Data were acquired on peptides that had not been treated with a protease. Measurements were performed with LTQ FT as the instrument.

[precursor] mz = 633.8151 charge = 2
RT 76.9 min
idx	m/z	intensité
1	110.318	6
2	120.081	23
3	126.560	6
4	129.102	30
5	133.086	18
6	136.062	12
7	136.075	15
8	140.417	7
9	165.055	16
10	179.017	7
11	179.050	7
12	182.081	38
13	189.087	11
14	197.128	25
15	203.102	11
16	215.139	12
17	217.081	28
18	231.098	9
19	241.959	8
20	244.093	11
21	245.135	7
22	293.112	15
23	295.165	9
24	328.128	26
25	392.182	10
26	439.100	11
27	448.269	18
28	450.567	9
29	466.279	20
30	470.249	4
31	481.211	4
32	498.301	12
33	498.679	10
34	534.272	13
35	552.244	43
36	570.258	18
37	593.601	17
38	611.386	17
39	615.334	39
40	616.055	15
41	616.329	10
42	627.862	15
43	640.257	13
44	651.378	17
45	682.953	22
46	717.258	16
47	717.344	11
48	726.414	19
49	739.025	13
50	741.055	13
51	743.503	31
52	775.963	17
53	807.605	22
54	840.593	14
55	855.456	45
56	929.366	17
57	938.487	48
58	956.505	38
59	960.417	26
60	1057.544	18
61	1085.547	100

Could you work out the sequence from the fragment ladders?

Converting the precursor at m/z 633.8151 (2+) to neutral mass gives 1265.616 Da.

b fragments, read from the N-terminus, starting with one proton (1.007):
b 498.301: +497.294 = an unresolved gap
b 611.386: +113.085 = L/I
b 726.414: +115.028 = D
b 855.456: +129.042 = E
b 956.505: +101.049 = T
b 1085.547: +129.042 = E
Subtracting water and the last b ion from MH+: 163.07 = Y

These steps get as far as [gap 497.294]LDETEY, leaving the gaps open. Each L may be isoleucine.

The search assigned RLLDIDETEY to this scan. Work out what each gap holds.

- RLLD: calculated 497.296, observed 497.294
Calculated mass 1265.614 Da; observed 1265.616 Da.

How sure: secure
Peak identities: {"182.081": "y1+", "498.301": "b4+", "611.386": "b5+", "726.414": "b6+", "855.456": "b7+", "956.505": "b8+", "1085.547": "b9+", "293.112": "y2-H2O+", "938.487": "b8-H2O+", "534.272": "b9-H2O++", "1057.544": "a9+", "136.075": "immonium Y"}